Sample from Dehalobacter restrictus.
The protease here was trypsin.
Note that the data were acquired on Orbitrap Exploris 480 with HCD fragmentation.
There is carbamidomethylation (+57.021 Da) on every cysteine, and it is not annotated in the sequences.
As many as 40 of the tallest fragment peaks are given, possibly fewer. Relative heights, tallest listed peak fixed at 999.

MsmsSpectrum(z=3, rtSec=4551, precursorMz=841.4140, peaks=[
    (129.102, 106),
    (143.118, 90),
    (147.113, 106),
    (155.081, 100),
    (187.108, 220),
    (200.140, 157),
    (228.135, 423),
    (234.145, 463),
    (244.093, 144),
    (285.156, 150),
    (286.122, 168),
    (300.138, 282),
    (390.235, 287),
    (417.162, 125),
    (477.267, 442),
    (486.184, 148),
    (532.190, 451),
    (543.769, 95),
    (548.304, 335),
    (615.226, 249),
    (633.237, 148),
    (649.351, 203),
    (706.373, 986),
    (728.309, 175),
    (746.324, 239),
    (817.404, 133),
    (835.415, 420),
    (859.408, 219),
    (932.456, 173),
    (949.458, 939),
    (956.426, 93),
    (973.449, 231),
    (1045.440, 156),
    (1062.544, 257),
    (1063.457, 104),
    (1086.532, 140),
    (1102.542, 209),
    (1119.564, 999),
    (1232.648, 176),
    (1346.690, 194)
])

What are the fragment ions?
1119.564 is y12; 706.373 is y8; 949.458 is y10; 234.145 is y2; 532.190 is int(PGMMD); 477.267 is y5; 228.135 is int(LN); 835.415 is y9; 548.304 is y6; 390.235 is y4; 300.138 is b3-H2O; 1062.544 is y11; 187.108 is b2; 1102.542 is y12-NH3; 649.351 is y7; 1346.690 is y14; 1232.648 is y13; 286.122 is int(MPG); 200.140 is int(LN-CO); 285.156 is int(NLG); 633.237 is int(PGMMDT); 244.093 is int(NE); 817.404 is y9-H2O; 417.162 is int(MPGM); 147.113 is y1; 129.102 is y1-H2O; 1063.457 is b10; 155.081 is int(PG)

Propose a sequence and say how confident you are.
VSMPGMMDTILNLGLNEGTASGVSK - near certain, 99%